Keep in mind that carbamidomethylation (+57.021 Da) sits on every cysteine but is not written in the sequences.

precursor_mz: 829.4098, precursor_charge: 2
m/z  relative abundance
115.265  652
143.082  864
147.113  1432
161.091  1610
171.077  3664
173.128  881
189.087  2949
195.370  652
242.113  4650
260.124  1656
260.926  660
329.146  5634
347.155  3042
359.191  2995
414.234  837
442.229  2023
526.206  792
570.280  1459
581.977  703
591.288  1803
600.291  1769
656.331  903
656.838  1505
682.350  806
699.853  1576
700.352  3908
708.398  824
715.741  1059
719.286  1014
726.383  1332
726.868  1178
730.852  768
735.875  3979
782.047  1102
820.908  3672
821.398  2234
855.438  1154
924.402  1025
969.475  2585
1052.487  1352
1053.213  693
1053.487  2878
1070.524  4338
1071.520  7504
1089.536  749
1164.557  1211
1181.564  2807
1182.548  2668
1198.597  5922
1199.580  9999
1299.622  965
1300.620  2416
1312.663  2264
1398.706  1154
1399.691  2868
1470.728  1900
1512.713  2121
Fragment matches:
mz,ion
147.113,y1
161.091,a2
171.077,b2-H2O
189.087,b2
242.113,b3-H2O
260.124,b3
329.146,b4-H2O
347.155,b4
359.191,y3
442.229,b5-H2O
570.280,y5
591.288,y10-NH3++
656.331,y11++
699.853,y12++
726.383,y6
726.868,y13-NH3++
820.908,parent-NH3++
855.438,y7
969.475,y8
1053.487,y9-NH3
1070.524,y9
1071.520,b10-NH3
1181.564,y10-NH3
1198.597,y10
1299.622,b12
1398.706,y12
Peptide call: STASIQTNERPNPDK, probability 99%
PTMs: none
Molecular formula: C67H112N22O27
Theoretical neutral mass: 1656.8067 Da
Termini: one end was not made by the enzyme
Order taken from the database: S1-T2, P11-N12, P13-D14

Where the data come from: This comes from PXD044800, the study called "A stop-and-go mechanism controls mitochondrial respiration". The origin of the sample is Saccharomyces cerevisiae. The study asks how assembly of respiratory complex IV and ATP synthase (complex V) is coordinated in yeast mitochondria, identifying the protein Mra1 as a brake on complex IV assembly. Mitochondria from wild-type and knockout yeast were analysed by complexome profiling (blue-native gel slices) and by differential label-free proteomics of triplicate mitochondrial preparations. Mitochondria solubilised in digitonin for blue-native PAGE slices, or in Laemmli buffer for SDS-PAGE sections; in-gel tryptic digestion; nano-LC C18 reversed phase; Orbitrap Exploris 480, positive mode, data-dependent HCD MS/MS, label-free. Conditions of this sample: material: mitochondria. Digested with trypsin. Mass spectrometer used: Orbitrap Exploris 480.